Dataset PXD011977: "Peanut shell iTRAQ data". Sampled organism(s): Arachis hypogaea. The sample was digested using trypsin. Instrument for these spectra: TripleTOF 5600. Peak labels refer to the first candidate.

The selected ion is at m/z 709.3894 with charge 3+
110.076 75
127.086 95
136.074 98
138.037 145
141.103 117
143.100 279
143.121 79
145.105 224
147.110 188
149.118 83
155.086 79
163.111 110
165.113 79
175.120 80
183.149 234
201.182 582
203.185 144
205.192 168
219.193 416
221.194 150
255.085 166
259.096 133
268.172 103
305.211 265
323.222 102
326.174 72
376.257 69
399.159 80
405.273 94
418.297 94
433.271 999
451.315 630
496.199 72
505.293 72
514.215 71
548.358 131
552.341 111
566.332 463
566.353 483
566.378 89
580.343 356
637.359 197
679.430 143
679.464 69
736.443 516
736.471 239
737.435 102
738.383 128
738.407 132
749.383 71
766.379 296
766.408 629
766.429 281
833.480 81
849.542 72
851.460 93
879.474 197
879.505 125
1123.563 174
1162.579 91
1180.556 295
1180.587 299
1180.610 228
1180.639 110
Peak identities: y1 +K[+304.2054] at 451.315 | y2 +D at 566.353 | y3 +I at 679.430 | y4 +G at 736.443 | y5 +L at 849.542 | b1 +[+304.2054]-Q at 433.271 | b2 +F at 580.343 | b3 +G at 637.359 | b4 +E at 766.408 | b5 +I at 879.474 | b7 +ED at 1123.563 | b8 +G at 1180.587 | b4-NH3 at 749.383 | b8-H2O at 1162.579 | a1 at 405.273 | a2 at 552.341 | a4 at 738.407 | cleaved tag at 305.211
Matches:
1. [+304.2054]-QFGEIEDGPLGIDK[+304.2054] (secure)
Molecular formula: C81[13C]14H152N22[15N]2O30
Theoretical neutral mass: 2125.1517 Da
Share of listed intensity explained: 43%
Cleavages seen: 12 of 13
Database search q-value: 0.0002
Source protein: RRM domain-containing protein (Ahy_A07g031546, A0A445C4D6)
Protein positions: 297-310